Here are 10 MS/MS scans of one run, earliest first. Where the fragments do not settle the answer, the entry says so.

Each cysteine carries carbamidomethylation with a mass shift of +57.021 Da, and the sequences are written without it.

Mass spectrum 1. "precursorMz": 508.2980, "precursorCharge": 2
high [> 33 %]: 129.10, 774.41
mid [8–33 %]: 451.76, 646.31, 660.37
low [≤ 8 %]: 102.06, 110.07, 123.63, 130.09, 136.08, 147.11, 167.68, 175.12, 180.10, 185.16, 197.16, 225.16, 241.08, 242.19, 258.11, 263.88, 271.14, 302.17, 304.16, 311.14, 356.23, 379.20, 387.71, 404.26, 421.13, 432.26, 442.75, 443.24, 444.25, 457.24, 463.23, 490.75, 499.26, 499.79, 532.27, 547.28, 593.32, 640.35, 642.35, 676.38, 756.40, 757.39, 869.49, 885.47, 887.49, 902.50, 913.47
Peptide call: IKNLDREK (high, 95%)
Mods: none | Taxon: Mus musculus | Precursor neutral mass: 1014.581 Da
Annotated peaks: 129.10 [y1-H2O] | 774.41 [y6] | 451.76 [y7++] | 660.37 [y5] | 902.50 [y7] | 432.26 [y3] | 242.19 [b2] | 547.28 [y4] | 443.24 [y7-NH3++] | 757.39 [y6-NH3] | 756.40 [y6-H2O] | 147.11 [y1] | 387.71 [y6++] | 499.26 [internal-NLDR] | 130.09 [y1-NH3] | 442.75 [y7-H2O++] | 356.23 [b3] | 499.79 [p-NH3++] | 225.16 [b2-NH3] | 102.06 [immonium E] | 869.49 [b7] | 885.47 [y7-NH3] | 642.35 [y5-H2O]

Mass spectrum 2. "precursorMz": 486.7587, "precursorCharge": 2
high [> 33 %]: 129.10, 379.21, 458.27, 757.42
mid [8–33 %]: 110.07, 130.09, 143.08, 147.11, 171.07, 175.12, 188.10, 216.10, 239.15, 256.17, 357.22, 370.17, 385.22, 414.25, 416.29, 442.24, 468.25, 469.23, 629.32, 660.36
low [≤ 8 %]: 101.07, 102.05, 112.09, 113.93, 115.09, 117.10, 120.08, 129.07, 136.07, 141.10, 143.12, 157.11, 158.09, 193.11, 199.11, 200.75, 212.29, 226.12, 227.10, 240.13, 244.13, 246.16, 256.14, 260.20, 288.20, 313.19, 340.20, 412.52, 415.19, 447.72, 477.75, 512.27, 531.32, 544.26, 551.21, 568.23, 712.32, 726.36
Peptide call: NTPEDLRK (high, 85%)
Mods: none | Taxon: Mus musculus | Precursor neutral mass: 971.503 Da
Annotated peaks: 129.10 [y1-H2O] | 757.42 [y6] | 379.21 [y6++] | 147.11 [y1] | 188.10 [a2] | 130.09 [y1-NH3] | 216.10 [b2] | 416.29 [y3] | 385.22 [internal-DLR] | 660.36 [y5] | 531.32 [y4] | 102.05 [immonium E] | 477.75 [p-H2O++] | 112.09 [immonium R-NH3]

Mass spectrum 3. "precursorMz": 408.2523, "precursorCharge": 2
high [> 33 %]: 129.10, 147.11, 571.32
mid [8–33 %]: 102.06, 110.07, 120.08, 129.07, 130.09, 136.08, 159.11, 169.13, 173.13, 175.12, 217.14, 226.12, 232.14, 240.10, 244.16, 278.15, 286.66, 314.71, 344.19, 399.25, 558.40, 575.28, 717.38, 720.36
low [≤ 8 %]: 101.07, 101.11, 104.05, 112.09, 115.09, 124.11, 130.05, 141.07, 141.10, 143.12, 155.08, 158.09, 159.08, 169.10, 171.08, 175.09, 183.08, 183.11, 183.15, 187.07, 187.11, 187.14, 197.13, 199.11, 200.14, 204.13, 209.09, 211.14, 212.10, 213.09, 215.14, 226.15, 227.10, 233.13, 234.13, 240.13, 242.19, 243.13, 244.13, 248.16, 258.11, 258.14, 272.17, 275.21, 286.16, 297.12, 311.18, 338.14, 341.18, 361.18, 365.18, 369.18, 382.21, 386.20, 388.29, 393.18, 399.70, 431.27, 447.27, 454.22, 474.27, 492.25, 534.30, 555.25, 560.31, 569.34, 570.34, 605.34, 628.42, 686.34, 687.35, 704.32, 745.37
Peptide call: no confident match
Precursor neutral mass: 814.490 Da

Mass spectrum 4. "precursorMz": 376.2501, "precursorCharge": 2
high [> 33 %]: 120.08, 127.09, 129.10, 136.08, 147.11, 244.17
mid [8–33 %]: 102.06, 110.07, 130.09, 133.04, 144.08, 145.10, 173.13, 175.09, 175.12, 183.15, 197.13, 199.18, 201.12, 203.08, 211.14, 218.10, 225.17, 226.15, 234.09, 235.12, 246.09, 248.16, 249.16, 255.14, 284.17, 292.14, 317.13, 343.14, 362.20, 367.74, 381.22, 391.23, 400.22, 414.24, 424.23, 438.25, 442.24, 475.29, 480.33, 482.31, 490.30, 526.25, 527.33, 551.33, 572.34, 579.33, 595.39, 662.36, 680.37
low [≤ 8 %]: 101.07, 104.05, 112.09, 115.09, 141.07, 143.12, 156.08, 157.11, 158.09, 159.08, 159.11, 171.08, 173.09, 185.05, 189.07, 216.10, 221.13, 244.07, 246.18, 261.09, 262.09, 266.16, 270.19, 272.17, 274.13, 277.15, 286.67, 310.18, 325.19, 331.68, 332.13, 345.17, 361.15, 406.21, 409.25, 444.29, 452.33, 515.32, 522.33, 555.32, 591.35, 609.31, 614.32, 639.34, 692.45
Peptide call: unidentified
Precursor neutral mass: 750.486 Da

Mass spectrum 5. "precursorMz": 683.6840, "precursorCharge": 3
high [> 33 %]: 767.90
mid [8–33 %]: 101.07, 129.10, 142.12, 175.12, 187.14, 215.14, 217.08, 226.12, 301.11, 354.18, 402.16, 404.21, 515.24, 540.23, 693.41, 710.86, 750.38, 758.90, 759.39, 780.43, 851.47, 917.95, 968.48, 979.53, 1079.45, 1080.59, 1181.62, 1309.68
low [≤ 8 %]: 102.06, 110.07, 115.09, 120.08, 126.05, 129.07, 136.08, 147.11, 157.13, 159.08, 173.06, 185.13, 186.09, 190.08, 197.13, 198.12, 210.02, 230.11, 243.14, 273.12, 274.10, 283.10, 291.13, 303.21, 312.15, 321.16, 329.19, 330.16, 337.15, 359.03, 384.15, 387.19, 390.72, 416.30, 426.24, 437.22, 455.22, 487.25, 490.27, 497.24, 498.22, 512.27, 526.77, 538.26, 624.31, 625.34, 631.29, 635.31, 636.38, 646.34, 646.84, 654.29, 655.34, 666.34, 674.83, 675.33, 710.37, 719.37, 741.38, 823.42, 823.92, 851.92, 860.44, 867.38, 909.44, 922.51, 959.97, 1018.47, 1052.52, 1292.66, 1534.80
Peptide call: not identified
Precursor neutral mass: 2048.030 Da

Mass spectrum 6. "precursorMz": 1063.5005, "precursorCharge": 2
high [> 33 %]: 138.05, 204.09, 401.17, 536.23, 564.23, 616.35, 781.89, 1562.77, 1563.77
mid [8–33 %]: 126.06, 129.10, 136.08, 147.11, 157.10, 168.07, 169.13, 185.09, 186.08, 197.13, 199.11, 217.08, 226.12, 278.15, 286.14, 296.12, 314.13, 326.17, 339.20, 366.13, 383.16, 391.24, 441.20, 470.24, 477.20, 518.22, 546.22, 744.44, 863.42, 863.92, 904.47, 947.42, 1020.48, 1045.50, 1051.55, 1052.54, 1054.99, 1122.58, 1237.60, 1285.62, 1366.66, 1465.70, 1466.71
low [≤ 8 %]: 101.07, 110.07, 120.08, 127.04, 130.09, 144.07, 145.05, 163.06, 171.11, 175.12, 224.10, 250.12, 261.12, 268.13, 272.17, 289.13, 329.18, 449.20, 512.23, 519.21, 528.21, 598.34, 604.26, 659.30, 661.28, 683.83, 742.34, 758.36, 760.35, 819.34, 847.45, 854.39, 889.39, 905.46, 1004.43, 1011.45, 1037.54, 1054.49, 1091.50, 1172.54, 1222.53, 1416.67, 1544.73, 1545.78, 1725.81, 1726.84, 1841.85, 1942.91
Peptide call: SPTDYPVEDAFCKPQLMK (very high, 99%)
Mods: only the fixed ones | Taxon: Mus musculus | Precursor neutral mass: 2124.986 Da
Annotated peaks: 401.17 [b4] | 1563.77 [y13 iso1] | 1562.77 [y13] | 536.23 [a5] | 616.35 [y5] | 564.23 [b5] | 781.89 [y13++] | 314.13 [internal-PTD] | 157.10 [a2] | 863.92 [y14++ iso1] | 546.22 [b5-H2O] | 1122.58 [y9] | 185.09 [b2] | 383.16 [b4-H2O] | 863.42 [y14++] | 1237.60 [y10] | 136.08 [immonium Y] | 1366.66 [y11] | 441.20 [internal-PVED] | 744.44 [y6] | 904.47 [y7] | 339.20 [internal-PQL] | 1054.99 [p-NH3++] | 147.11 [y1] | 1051.55 [y8] | 326.17 [internal-PVE] | 129.10 [y1-H2O] | 226.12 [internal-PQ] | 296.12 [internal-PTD-H2O] | 286.14 [b3] | 169.13 [internal-PV-CO] | 477.20 [internal-PTDY] | 391.24 [y3] | 197.13 [internal-PV] | 278.15 [y2] | 1466.71 [y12 iso1] | 1465.70 [y12] | 199.11 [internal-PT] | 470.24 [internal-PQLM] | 217.08 [internal-TD] | 661.28 [b6] | 512.23 [internal-PVEDA] | 268.13 [b3-H2O] | 289.13 [internal-CK] | 889.39 [b8] | 659.30 [internal-PVEDAF] | 130.09 [y1-NH3] | 120.08 [immonium F] | 760.35 [b7] | 101.07 [immonium Q] | 742.34 [b7-H2O] | 1725.81 [y14] | 1004.43 [b9] | 261.12 [y2-NH3] | 683.83 [y11++] | 1054.49 [p-H2O++] | 1222.53 [b11] | 171.11 [internal-PT-CO]

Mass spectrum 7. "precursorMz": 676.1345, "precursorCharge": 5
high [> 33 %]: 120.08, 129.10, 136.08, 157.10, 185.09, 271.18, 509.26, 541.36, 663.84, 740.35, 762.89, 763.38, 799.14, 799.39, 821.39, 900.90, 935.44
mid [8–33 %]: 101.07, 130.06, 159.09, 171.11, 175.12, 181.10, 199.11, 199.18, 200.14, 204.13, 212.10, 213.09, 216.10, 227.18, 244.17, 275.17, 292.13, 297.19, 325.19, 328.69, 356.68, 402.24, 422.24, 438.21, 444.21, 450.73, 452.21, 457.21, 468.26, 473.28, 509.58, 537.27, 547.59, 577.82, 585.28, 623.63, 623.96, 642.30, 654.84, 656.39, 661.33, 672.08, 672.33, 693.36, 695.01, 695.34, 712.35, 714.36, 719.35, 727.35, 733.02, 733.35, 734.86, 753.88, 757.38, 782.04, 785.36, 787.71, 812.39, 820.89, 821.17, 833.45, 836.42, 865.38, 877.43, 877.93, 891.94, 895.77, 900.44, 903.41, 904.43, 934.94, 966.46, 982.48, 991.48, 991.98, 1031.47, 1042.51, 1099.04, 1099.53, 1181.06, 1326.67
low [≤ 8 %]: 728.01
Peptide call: none found
Precursor neutral mass: 3375.636 Da

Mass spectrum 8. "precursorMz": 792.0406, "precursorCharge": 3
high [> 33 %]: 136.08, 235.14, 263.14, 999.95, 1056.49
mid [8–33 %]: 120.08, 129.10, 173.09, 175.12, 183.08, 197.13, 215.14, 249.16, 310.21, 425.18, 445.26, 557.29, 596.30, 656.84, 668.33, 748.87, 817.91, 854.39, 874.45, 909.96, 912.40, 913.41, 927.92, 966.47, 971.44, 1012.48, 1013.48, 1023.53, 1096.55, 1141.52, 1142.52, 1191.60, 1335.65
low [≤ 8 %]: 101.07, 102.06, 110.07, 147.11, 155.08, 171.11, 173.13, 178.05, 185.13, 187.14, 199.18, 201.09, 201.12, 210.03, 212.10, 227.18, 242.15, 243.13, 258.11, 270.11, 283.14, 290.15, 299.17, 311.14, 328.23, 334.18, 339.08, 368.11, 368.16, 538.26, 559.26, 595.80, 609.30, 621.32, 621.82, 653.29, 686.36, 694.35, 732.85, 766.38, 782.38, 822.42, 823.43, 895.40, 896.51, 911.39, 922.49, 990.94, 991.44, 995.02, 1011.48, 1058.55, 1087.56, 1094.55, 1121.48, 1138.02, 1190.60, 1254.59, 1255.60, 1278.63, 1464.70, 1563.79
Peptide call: none found
Precursor neutral mass: 2373.100 Da

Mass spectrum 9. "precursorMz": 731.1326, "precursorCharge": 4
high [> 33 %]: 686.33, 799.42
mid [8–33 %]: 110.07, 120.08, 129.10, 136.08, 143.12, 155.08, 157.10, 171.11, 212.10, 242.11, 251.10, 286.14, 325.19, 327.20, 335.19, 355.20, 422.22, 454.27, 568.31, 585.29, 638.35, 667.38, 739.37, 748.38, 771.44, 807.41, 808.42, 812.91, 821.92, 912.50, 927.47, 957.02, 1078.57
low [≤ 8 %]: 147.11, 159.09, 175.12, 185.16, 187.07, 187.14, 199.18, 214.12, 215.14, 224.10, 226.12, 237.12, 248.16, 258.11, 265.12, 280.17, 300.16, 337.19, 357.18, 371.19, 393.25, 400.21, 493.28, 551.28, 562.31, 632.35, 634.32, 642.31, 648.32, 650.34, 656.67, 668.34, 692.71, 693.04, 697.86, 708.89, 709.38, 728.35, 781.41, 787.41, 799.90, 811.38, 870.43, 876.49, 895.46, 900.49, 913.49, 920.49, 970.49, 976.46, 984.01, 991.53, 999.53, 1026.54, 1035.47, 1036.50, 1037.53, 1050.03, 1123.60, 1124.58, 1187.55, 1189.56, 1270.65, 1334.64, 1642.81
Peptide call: GVPGSIVNVSSM(ox)VAHVTFPNLITYSSTK (high, 90%)
Mods: oxidation on M12 | Taxon: Mus musculus | Precursor neutral mass: 2920.501 Da
Annotated peaks: 686.33 [y6] | 799.42 [y7] | 129.10 [a2] | 585.29 [y5] | 120.08 [immonium F] | 422.22 [y4] | 355.20 [internal-PGSI] | 110.07 [immonium H] | 454.27 [internal-PGSIV] | 136.08 [immonium Y] | 242.11 [internal-PGS] | 325.19 [internal-PNL] | 327.20 [internal-IVN] | 568.31 [internal-PGSIVN] | 335.19 [y3] | 912.50 [y8] | 157.10 [b2] | 1123.60 [y10] | 147.11 [y1] | 562.31 [y10++] | 248.16 [y2] | 1026.54 [y9] | 224.10 [internal-PGS-H2O] | 493.28 [b6-H2O] | 1050.03 [y19++] | 781.41 [y7-H2O] | 400.21 [y7++]

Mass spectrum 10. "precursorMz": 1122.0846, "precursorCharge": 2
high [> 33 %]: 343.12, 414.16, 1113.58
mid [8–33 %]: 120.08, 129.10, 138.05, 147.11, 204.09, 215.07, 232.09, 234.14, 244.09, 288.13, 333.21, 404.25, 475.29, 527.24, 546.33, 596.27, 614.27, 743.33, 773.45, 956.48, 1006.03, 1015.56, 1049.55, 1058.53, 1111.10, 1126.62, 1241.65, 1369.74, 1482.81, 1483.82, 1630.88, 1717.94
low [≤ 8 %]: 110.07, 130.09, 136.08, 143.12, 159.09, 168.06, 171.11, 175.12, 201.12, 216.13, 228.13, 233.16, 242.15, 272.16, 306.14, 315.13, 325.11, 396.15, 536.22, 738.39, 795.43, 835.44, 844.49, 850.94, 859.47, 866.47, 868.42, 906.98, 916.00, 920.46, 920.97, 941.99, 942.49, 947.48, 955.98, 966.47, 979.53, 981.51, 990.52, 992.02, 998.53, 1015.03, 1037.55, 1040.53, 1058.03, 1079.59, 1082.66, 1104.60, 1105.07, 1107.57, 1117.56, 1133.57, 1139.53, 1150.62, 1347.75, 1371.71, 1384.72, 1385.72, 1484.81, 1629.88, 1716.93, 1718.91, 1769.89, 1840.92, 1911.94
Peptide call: no reliable match
Precursor neutral mass: 2242.155 Da

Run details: The sample was prepared from Mus musculus. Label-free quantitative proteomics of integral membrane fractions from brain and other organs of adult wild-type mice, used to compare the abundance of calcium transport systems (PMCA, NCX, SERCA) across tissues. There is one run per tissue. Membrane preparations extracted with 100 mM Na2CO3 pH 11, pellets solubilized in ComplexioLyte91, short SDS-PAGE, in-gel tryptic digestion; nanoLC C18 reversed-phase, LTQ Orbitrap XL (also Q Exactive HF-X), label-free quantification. The sample: genotype: wild type; material: lung; extract: integral membrane fraction (carbonate-extracted); time: adult. Peptides were generated by digestion with trypsin.